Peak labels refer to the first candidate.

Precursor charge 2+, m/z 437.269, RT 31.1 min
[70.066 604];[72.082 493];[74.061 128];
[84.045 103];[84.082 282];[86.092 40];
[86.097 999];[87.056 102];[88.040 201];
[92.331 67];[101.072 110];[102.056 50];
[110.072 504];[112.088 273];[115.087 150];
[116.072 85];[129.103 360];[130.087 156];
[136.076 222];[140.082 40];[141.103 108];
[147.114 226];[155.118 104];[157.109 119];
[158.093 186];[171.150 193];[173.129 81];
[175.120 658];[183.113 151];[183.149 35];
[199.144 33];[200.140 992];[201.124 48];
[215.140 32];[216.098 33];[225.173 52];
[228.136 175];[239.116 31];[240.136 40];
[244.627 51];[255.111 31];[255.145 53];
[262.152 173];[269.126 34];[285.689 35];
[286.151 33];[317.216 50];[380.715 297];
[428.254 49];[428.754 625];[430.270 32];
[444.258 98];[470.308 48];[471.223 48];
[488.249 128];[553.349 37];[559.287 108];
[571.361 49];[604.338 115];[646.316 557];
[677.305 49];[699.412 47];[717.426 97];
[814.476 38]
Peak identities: 175.120 y1 +R; 604.338 y5; 717.426 y6 +L; 470.308 b4; 571.361 b5 +T; 699.412 b6 +Q; 157.109 y1-H2O; 158.093 y1-NH3; 286.151 y2-NH3; 553.349 b5-H2O; 428.254 precursor-H2O^2+; 428.754 precursor-NH3^2+; 74.061 imm. T; 84.045 imm. Q-NH3; 86.097 imm. L/I; 101.072 imm. Q; 112.088 imm. R-NH3
Rank 1: RLSLTQR (0.99)
Chemical formula: C36H68N14O11
Monoisotopic mass: 872.5192 Da
Intensity explained: 33%
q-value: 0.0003
Protein: Proliferation marker protein Ki-67 (Mki67, E9PVX6)
Residues: 402-408
Protein's organism: Mus musculus
Precursor neutral mass: 872.523 Da

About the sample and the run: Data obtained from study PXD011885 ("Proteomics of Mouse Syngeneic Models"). Sample from Mus musculus. Sample conditions: strain: EL4; tumor type: T cell lymphoma; extract: membrane-enriched fraction. Proteins were proteolysed with trypsin. Peptides were fragmented with HCD and the spectra were recorded on Q Exactive.